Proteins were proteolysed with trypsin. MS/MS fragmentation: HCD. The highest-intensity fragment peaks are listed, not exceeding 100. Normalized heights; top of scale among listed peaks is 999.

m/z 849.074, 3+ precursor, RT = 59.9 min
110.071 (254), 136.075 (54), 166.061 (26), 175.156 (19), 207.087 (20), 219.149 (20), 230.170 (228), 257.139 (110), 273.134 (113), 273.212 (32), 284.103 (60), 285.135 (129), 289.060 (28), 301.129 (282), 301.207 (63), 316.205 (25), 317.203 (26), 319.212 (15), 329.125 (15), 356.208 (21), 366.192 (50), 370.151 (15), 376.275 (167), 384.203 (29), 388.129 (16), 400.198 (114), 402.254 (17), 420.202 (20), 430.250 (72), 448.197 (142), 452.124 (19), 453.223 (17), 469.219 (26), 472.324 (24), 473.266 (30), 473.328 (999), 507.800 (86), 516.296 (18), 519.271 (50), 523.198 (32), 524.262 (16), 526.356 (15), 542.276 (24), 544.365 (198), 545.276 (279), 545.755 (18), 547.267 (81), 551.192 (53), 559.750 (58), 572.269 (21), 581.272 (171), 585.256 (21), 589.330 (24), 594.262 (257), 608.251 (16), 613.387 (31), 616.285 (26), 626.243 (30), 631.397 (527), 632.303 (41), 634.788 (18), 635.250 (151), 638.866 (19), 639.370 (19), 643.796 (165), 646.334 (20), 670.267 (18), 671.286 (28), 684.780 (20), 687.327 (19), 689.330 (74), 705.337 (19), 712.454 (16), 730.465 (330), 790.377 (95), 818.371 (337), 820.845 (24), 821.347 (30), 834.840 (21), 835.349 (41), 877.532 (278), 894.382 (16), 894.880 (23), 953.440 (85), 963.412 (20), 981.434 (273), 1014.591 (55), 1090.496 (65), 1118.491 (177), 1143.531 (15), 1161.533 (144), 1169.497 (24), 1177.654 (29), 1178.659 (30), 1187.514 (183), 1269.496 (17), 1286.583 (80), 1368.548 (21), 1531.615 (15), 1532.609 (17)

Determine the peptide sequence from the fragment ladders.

Precursor m/z = 849.074, charge = 3+, neutral mass = 2544.200 Da.

y ions in order from the C-terminus, measured from water plus a proton (19.018):
y1 376.275: +357.257 = K(+229.16)
y2 473.328: +97.053 = P
y3 544.365: +71.037 = A
y4 631.397: +87.032 = S
y5 730.465: +99.068 = V
y6 877.532: +147.067 = F
y7 1014.591: +137.059 = H
y8 1177.654: +163.063 = Y
From the last y ion to the intact peptide (MH+): 1367.55 = a gap, not read here

b-ion ladder, read starting at the N-terminus, from a single proton (1.007):
b1 301.207: +300.200 = A with the terminal +229.16
b2 430.250: +129.043 = E
b3 545.276: +115.026 = D
b4 632.303: +87.027 = S
b5 689.330: +57.027 = G
b6 818.371: +129.041 = E
b7 981.434: +163.063 = Y
b8 1118.491: +137.057 = H
b9 1269.496: +151.005 = C(+47.98)
b10 1368.548: +99.052 = V
b11 1531.615: +163.067 = Y

The matched peptide reads [TMT6plex]-AEDSGEYHC[Trioxidation]VYHFVSAPK[TMT6plex] and has a calculated mass of 2544.200 Da.

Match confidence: probable, 90%
Peak identities: y2+ (473.328); y4+ (631.397); b6+ (818.371); y5+ (730.465); int(YH) (301.129); b3+ (545.276); y6+ (877.532); b7+ (981.434); imm(H) (110.071); cleaved tag (230.170); y3+ (544.365); b8+ (1118.491); y1+ (376.275); b9++ (635.250); int(YHF) (448.197); int(HF) (285.135); int(VYH) (400.198); int(YH-CO) (273.134); int(HF-CO) (257.139); a6+ (790.377); y7++ (507.800); a7+ (953.440); int(VYHF) (547.267); b5+ (689.330); b2+ (430.250); a8+ (1090.496); b1+ (301.207); b8++ (559.750); y7+ (1014.591); imm(Y) (136.075); int(YHC[Trioxidation]V) (551.192); b12++ 13C (835.349); b4+ (632.303); a1+ (273.212); y4-H2O+ (613.387); b9-H2O++ (626.243); y8+ 13C (1178.659); y8+ (1177.654); int(HFV) (384.203); int(HC[Trioxidation]) (289.060); y4++ (316.205); y8++ (589.330); b12++ (834.840); b10+ (1368.548); b10++ (684.780); y9++ 13C (639.370); y9++ (638.866); int(YHC[Trioxidation]) (452.124); b11+ 13C (1532.609); b9+ (1269.496); a2+ (402.254); int(HC[Trioxidation]V) (388.129); y5-H2O+ (712.454); y3-H2O+ (526.356); b11+ (1531.615)